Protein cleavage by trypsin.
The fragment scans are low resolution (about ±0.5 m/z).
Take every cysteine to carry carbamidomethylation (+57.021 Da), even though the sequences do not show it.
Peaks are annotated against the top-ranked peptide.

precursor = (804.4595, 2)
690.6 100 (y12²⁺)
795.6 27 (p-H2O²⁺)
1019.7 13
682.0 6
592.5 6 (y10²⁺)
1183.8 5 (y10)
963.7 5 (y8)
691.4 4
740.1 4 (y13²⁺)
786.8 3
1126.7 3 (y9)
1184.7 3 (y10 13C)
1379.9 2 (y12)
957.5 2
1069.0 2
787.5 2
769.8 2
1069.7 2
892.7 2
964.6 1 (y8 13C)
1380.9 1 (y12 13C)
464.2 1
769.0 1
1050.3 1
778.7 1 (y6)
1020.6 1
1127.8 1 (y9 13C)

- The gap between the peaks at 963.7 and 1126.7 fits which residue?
  They sit 163.0 apart, and that matches tyrosine (Y) (residue mass 163.1).

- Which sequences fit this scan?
  1. EVPVGYANNFLLK[+8.0142]K[+8.0142] (prob. 0.99)